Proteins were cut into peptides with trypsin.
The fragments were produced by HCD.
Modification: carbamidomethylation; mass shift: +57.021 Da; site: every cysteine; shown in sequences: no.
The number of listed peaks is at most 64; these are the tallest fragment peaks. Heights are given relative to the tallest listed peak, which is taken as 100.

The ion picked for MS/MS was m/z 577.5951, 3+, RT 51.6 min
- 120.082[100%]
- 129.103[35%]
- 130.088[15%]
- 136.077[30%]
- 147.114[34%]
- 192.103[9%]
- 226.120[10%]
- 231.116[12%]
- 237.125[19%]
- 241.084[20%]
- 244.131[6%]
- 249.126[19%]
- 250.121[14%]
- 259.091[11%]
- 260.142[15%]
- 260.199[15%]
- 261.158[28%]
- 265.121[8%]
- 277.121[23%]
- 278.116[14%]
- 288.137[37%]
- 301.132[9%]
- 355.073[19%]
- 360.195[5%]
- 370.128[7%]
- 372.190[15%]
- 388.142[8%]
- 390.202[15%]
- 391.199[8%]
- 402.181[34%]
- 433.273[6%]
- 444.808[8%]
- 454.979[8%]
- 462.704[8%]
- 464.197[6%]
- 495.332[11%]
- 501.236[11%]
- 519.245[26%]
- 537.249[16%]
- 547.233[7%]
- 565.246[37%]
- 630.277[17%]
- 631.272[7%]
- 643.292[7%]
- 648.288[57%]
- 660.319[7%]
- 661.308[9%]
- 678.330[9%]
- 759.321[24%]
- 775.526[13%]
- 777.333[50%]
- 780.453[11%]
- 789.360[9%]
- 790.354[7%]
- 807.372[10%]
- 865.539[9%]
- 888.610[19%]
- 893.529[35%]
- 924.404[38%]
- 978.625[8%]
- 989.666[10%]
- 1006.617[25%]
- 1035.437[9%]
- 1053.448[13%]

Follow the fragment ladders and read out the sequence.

Neutral precursor mass: 1729.763 Da, from m/z 577.5951 at charge 3+.

In the y series, reading runs from the C-terminus and begins at water plus a proton (19.018):
y1 147.114: +128.096 = K
y2 261.158: +114.044 = N
y3 390.202: +129.044 = E
y4 519.245: +129.043 = E
y5 648.288: +129.043 = E
y6 777.333: +129.045 = E
y7 924.404: +147.071 = F
y8 1053.448: +129.044 = E
Beyond the last y ion, up to the whole peptide (MH+): 677.32 = an unassigned stretch

b series (read from the N-terminus; start 1.007, a proton):
b2 288.137: +287.130 = a gap that could be M + R, or T + W
b3 402.181: +114.044 = N
b4 565.246: +163.065 = Y
b5 678.330: +113.084 = L/I
b6 807.372: +129.042 = E

The steps fix <gap 287.130>NYLEFEEEENK, where a mass stands for residues that they leave open. Any L could be I.

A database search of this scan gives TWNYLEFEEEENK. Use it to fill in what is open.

Gap 287.130 -> TW (287.127)
The peptide's calculated mass is 1729.747 Da.

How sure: near certain, 99%
Labelled peaks: Imm-F = 120.082; y1-H2O = 129.103; y1-NH3 = 130.088; Imm-Y = 136.077; y1 = 147.114; y2-NH3 = 244.131; internal-EF-CO = 249.126; internal-NY-CO = 250.121; a2 = 260.142; y2 = 261.158; internal-EF = 277.121; internal-NY = 278.116; b2 = 288.137; internal-WN = 301.132; internal-EEE-H2O = 370.128; y3-H2O = 372.190; internal-EEE = 388.142; y3 = 390.202; internal-NYL = 391.199; b3 = 402.181; y7(2+) = 462.704; internal-WNY = 464.197; y4-H2O = 501.236; y4 = 519.245; a4 = 537.249; b4-H2O = 547.233; b4 = 565.246; y5-H2O = 630.277; y5 = 648.288; b5-H2O = 660.319; b5-NH3 = 661.308; b5 = 678.330; y6-H2O = 759.321; y6 = 777.333; b6-H2O = 789.360; b6-NH3 = 790.354; b6 = 807.372; y7 = 924.404; y8-H2O = 1035.437; y8 = 1053.448